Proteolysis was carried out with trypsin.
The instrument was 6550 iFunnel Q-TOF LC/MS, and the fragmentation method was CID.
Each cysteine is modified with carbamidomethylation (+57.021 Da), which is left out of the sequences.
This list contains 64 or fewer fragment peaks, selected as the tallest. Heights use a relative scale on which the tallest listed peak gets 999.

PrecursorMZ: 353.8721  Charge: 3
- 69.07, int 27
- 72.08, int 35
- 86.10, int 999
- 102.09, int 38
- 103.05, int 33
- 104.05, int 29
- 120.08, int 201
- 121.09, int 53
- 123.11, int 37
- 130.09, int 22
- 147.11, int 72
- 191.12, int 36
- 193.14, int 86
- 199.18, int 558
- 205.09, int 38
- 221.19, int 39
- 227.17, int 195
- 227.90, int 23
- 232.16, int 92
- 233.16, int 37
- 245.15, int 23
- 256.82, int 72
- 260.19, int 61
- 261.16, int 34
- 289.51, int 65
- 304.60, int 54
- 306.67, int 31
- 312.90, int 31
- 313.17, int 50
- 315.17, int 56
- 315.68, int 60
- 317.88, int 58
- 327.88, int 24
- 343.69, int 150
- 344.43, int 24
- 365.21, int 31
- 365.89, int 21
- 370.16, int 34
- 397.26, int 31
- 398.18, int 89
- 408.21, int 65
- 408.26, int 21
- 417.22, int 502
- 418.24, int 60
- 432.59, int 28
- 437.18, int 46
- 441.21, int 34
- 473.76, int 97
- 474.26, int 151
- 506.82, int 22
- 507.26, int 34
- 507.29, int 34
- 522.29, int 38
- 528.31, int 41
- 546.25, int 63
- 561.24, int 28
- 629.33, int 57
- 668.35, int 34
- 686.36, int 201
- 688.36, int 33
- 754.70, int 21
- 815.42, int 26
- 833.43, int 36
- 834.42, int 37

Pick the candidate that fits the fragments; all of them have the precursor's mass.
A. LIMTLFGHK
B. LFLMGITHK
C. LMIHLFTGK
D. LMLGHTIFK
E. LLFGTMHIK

Best fit: E

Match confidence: 0.99
Fragment assignments: 147.11: y1, 260.19: y2, 397.26: y3, 629.33: y5, 315.17: y5++, 686.36: y6, 343.69: y6++, 833.43: y7, 417.22: y7++, 473.76: y8++, 227.17: b2, 130.09: y1-NH3, 306.67: y5-NH3++, 668.35: y6-H2O, 815.42: y7-H2O, 408.21: y7-H2O++, 199.18: a2, 261.16: LF internal, 86.10: L/I immonium, 104.05: M immonium, 120.08: F immonium